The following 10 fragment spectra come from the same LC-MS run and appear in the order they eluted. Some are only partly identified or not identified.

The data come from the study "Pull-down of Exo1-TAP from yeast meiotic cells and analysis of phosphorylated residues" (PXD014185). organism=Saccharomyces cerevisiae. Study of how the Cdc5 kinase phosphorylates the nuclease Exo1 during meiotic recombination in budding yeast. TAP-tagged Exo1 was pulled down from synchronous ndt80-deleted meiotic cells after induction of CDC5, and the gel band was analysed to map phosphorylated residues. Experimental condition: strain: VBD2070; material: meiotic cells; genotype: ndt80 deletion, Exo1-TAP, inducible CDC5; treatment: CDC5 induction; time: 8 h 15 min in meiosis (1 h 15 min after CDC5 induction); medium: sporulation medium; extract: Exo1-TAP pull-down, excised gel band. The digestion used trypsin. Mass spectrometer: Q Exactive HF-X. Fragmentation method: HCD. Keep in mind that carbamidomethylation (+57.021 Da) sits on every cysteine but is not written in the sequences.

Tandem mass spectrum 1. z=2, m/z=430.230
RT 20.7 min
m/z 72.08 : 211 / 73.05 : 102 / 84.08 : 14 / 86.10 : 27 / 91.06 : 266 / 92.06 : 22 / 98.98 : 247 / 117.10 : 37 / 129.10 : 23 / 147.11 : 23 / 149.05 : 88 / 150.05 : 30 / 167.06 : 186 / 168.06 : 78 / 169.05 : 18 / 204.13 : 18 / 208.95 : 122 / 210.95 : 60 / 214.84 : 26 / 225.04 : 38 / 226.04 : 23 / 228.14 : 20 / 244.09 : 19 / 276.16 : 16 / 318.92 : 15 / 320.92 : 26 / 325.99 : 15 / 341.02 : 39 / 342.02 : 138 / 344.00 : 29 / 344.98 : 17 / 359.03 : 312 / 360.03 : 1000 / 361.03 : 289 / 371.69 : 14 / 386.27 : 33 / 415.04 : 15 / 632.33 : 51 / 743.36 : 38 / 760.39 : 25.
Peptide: VQDQLEK - weak
Assignments: [(72.08, "Imm-V"), (632.33, "y5"), (743.36, "y6-NH3"), (86.10, "Imm-L/I"), (760.39, "y6"), (147.11, "y1"), (129.10, "y1-H2O"), (228.14, "b2"), (276.16, "y2"), (84.08, "Imm-K-NH3"), (371.69, "y6-H2O^2")]

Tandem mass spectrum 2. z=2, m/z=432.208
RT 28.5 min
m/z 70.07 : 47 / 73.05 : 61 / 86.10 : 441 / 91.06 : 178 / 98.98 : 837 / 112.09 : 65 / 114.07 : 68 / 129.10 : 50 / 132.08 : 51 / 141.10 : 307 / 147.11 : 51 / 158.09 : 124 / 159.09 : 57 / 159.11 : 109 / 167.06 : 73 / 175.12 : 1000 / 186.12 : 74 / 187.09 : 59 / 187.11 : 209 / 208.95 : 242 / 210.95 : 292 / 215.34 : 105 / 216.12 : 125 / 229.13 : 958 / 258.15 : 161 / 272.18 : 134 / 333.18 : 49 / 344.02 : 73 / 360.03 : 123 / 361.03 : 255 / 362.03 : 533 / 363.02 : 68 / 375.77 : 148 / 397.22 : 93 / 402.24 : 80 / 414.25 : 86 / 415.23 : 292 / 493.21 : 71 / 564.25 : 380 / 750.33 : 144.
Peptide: LWACGEK - strong
Assignments: [(86.10, "Imm-L/I"), (564.25, "y5"), (258.15, "y2-H2O"), (750.33, "y6"), (272.18, "a2"), (493.21, "y4"), (159.09, "Imm-W"), (147.11, "y1"), (129.10, "y1-H2O"), (333.18, "y3")]

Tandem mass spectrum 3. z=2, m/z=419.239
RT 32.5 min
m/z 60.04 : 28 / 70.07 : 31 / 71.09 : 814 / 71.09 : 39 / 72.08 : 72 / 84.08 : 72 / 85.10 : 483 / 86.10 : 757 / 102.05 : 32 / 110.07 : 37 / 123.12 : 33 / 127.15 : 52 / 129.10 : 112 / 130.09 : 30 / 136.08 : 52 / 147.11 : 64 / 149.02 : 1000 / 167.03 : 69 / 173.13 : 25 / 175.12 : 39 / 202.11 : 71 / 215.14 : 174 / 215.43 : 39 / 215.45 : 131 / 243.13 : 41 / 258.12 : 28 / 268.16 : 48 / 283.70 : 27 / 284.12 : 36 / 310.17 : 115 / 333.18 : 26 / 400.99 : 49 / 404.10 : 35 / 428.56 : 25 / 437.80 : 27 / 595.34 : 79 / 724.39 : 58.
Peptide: IEATIYK - weak
Assignments: [(86.10, "Imm-L/I"), (215.14, "a2"), (310.17, "y2"), (129.10, "y1-H2O"), (595.34, "y5"), (84.08, "Imm-K-NH3"), (147.11, "y1"), (724.39, "y6"), (136.08, "Imm-Y"), (243.13, "b2"), (102.05, "Imm-E"), (130.09, "y1-NH3")]

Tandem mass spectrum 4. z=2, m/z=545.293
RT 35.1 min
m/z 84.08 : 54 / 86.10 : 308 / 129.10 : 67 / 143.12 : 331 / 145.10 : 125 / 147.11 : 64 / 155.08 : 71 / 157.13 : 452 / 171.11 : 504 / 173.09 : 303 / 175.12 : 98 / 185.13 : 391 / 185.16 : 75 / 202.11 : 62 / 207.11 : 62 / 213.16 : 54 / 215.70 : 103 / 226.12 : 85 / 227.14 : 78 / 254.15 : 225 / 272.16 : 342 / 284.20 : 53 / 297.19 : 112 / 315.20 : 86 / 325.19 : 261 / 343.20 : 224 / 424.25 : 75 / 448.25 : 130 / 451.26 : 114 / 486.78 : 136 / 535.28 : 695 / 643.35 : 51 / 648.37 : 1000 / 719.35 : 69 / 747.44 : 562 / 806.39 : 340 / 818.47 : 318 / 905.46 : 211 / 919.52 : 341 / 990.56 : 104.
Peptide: ALVSENDTLK - moderate
Assignments: [(157.13, "a2"), (185.13, "b2"), (806.39, "y7"), (86.10, "Imm-L/I"), (905.46, "y8"), (719.35, "y6"), (129.10, "y1-H2O"), (147.11, "y1"), (84.08, "Imm-K-NH3"), (284.20, "b3")]

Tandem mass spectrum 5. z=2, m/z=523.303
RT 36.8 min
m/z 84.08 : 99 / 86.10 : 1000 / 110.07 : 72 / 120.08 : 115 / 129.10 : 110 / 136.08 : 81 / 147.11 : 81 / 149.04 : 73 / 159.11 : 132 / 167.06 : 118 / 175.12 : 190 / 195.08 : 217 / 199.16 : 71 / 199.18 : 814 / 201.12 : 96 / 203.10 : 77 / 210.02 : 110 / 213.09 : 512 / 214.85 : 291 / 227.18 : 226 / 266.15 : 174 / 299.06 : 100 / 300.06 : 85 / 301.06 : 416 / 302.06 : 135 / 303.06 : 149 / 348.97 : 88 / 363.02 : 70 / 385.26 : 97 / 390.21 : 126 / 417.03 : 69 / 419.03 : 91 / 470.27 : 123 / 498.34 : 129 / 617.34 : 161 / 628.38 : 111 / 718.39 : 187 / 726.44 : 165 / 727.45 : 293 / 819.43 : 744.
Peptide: LITTNITNR - strong
Assignments: [(86.10, "Imm-L/I"), (199.18, "a2"), (819.43, "y7"), (227.18, "b2"), (175.12, "y1"), (718.39, "y6"), (617.34, "y5"), (390.21, "y3"), (203.10, "internal TT")]

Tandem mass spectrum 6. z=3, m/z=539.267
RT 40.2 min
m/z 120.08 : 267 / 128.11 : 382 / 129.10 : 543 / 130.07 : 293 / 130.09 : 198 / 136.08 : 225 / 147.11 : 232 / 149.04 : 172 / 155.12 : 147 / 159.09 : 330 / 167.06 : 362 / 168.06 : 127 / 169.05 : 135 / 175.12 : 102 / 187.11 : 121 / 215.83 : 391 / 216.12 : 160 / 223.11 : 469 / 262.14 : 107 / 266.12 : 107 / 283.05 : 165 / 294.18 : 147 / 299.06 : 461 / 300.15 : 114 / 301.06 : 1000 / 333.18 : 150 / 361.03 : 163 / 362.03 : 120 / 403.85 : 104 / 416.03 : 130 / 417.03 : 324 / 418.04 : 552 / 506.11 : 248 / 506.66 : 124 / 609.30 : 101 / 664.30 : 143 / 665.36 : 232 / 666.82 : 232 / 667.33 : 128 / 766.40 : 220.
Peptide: no peptide assigned

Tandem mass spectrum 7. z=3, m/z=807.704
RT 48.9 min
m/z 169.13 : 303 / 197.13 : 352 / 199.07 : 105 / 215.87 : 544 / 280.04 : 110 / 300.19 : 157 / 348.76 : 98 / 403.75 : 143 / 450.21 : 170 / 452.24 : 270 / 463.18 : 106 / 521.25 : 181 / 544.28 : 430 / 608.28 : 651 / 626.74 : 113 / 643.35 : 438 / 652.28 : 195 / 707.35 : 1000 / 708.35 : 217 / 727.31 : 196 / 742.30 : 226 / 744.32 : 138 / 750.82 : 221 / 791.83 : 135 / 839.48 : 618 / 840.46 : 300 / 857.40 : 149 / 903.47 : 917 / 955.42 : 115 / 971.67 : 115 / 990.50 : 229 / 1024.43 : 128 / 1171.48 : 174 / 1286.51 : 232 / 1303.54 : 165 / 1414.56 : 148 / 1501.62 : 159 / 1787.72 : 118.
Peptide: QTDYVHIDSEDQSPVVSAQM(+15.99)R - strong
Assignments: [(707.35, "y6"), (903.47, "y8"), (608.28, "y5"), (643.35, "y6-CH4SO"), (544.28, "y5-CH4SO"), (197.13, "internal PV"), (169.13, "internal PV-CO"), (452.24, "y8^2"), (1286.51, "b11-NH3"), (990.50, "y9"), (750.82, "b13-H2O^2"), (727.31, "b6-NH3"), (652.28, "b11^2"), (521.25, "y4"), (1171.48, "b10-NH3"), (450.21, "y3"), (1303.54, "b11"), (1501.62, "b13-NH3"), (857.40, "b7"), (1414.56, "b12-NH3"), (955.42, "b8-NH3")]

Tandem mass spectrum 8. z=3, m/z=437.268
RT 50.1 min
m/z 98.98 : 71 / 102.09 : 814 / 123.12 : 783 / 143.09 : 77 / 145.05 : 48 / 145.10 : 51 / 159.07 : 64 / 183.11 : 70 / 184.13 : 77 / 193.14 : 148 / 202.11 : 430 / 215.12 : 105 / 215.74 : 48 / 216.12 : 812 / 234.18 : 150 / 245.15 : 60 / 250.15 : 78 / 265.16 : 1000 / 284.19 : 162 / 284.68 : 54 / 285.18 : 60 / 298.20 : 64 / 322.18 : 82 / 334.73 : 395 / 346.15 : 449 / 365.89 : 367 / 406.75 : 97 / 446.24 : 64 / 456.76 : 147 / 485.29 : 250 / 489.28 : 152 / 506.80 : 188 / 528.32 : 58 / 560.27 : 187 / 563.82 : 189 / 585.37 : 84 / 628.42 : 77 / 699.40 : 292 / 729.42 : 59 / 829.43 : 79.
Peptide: no reliable match

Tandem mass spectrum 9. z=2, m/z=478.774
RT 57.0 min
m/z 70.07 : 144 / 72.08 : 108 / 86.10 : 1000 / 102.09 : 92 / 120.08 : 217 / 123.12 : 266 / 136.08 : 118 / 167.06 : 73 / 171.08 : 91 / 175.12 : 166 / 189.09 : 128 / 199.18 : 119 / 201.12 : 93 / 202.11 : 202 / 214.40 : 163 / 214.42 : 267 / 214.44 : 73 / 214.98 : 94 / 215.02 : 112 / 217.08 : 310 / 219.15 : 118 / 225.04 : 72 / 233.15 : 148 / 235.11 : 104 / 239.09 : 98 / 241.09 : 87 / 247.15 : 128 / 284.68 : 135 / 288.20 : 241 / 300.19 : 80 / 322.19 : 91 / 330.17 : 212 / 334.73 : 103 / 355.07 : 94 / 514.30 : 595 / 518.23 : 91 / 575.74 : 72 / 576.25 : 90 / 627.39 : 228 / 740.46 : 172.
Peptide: TDILPEIR - moderate
Assignments: [(86.10, "Imm-L/I"), (514.30, "y4"), (217.08, "b2"), (288.20, "y2"), (627.39, "y5"), (330.17, "b3"), (740.46, "y6"), (175.12, "y1"), (70.07, "Imm-P"), (189.09, "a2")]

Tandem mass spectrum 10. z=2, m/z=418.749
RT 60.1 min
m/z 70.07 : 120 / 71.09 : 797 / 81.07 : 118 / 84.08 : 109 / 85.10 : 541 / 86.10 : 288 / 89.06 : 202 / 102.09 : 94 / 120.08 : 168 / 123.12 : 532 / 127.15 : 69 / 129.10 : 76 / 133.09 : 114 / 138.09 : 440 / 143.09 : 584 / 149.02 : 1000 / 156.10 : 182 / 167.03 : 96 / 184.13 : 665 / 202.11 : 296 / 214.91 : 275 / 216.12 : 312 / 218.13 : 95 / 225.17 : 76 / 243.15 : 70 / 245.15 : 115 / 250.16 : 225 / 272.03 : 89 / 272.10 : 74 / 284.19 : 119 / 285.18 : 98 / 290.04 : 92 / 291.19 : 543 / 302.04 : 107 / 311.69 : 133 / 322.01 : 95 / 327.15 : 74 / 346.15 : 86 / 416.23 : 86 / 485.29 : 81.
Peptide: unknown